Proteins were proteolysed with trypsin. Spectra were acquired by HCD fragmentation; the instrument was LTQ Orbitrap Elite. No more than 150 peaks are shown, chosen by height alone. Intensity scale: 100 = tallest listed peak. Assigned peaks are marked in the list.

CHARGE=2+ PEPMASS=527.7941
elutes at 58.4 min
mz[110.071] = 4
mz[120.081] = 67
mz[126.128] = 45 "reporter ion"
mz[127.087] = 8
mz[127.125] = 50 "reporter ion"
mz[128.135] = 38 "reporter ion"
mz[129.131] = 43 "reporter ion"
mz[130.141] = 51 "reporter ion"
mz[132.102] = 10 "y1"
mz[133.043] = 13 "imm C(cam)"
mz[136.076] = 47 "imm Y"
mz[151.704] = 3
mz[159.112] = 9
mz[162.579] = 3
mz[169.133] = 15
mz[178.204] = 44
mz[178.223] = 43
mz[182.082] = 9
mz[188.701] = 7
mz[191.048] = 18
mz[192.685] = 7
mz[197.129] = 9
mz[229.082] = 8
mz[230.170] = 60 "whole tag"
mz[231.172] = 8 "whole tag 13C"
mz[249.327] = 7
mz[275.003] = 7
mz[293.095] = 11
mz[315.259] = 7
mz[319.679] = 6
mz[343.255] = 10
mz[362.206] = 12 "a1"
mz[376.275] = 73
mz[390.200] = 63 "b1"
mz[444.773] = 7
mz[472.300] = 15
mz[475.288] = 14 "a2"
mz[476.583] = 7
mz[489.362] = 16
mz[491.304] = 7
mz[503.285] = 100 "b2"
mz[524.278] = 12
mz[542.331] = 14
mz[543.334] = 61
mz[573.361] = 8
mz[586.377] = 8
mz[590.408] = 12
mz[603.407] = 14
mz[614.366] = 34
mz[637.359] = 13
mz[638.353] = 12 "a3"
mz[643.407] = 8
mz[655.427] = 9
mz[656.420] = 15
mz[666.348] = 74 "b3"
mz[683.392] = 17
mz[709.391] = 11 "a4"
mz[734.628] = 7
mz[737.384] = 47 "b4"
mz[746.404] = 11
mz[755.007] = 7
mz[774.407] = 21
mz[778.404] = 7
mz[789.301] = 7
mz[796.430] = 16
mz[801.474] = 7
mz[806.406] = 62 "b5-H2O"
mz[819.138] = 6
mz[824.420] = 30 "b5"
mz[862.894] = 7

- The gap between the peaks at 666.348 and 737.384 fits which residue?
  Difference 71.036, in line with alanine (A) (residue mass 71.037).

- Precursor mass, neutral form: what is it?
  1053.574 Da, found by subtracting 1.00728 from the m/z and multiplying the difference by 2.

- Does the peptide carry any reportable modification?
  Yes, it has a TMT 6/10/11-plex tag on the N-terminus and carbamidomethylation on C1.

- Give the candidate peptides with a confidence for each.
  [+229.1629]-C[+57.0215]LYASVL
Confidence: very high

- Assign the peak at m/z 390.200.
  At m/z 390.200: b1, corresponding to the first residue (C), charge 1+.

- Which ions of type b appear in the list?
  b1, b2, b3, b4 and b5.